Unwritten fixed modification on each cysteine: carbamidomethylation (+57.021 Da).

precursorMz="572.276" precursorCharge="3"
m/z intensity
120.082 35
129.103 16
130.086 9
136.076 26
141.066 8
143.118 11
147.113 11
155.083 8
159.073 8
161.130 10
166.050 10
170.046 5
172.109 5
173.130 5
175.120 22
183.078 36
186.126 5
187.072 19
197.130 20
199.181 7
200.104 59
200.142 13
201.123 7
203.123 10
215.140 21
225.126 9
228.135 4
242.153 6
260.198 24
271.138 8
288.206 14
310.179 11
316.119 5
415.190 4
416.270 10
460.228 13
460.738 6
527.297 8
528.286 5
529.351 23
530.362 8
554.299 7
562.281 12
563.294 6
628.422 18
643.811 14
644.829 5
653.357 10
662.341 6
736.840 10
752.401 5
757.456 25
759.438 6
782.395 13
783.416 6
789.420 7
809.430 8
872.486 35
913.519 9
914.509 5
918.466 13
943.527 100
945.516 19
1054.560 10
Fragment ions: 120.082 is immonium F, 129.103 is y1-18, 130.086 is y1-17, 136.076 is immonium Y, 147.113 is y1, 215.140 is a2, 225.126 is b2-18, 460.228 is y7^2, 562.281 is y9^2, 643.811 is y10^2, 653.357 is y5, 736.840 is y12^2, 782.395 is y6
What it could be: {"ELGEYGFHEYTE(me)VK": "unlikely", "ELGEYGFHEYTEVK(me)": "unlikely"}
The fragments leave the site open.

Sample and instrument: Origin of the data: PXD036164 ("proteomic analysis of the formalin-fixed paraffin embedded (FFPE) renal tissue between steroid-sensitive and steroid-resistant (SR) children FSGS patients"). Sample origin: Homo sapiens. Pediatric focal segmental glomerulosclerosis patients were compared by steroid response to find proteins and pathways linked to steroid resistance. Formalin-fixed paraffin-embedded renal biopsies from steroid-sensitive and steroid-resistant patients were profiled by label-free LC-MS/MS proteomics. Sample details: material: kidney biopsy, formalin-fixed paraffin-embedded; clinical group: focal segmental glomerulosclerosis (children). The digest was prepared with trypsin. Run on Q Exactive HF, fragmented with HCD.